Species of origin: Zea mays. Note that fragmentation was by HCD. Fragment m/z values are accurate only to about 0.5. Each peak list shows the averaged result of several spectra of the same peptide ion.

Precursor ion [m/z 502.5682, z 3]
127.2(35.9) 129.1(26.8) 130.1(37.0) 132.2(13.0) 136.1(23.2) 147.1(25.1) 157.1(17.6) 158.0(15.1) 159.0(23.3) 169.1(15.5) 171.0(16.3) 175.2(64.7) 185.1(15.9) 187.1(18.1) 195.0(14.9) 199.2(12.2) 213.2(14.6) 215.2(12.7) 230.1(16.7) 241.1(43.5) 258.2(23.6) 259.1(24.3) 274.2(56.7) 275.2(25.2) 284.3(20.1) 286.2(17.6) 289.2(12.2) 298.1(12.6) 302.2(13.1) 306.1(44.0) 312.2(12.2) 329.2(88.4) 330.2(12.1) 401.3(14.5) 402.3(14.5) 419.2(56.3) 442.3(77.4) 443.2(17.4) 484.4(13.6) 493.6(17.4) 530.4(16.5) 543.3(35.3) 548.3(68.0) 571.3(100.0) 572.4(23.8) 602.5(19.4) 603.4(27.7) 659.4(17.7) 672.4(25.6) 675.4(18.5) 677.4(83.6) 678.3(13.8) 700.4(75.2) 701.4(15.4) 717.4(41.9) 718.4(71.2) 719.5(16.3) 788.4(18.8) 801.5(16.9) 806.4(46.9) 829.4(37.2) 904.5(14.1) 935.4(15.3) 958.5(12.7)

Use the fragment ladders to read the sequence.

The neutral mass of the precursor (m/z 502.5682, 3+) is 1504.683 Da.

y series, C-terminal residue first, counted from water plus a proton (19.018):
y1 175.2: +156.2 = R
y2 306.1: +130.9 = M
y3 419.2: +113.1 = L/I
y4 548.3: +129.1 = E
y5 677.4: +129.1 = E
y6 806.4: +129.0 = E
y7 935.4: +129.0 = E
Difference between MH+ and the last y ion: 570.3 = an unassigned stretch

b series (read from the N-terminus; start 1.007, a proton):
b? 329.2: +328.2 = an unassigned stretch
b? 442.3: +113.1 = L/I
b? 571.3: +129.0 = E
b? 700.4: +129.1 = E
b? 829.4: +129.0 = E
b? 958.5: +129.1 = E

Together the steps give [328.2 Da]LEEEEELMR, with each open stretch written as its mass. Any L could be I.

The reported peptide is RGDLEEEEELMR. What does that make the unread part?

Gap 328.2 -> RGD (328.150)
The whole peptide comes to 1504.683 Da, against 1504.683 measured.

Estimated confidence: 99%
Interpreted peaks: 129.1 a1, 175.2 y1, 286.2 b5++, 289.2 y2-NH3, 306.1 y2, 312.2 b3-NH3, 329.2 b3, 401.3 y3-H2O, 419.2 y3, 442.3 b4, 443.2 b4 13C, 548.3 y4, 571.3 b5, 572.4 b5 13C, 659.4 y5-H2O, 675.4 y11++, 677.4 y5, 678.3 y5 13C, 700.4 b6, 701.4 b6 13C, 788.4 y6-H2O, 806.4 y6, 829.4 b7, 935.4 y7, 958.5 b8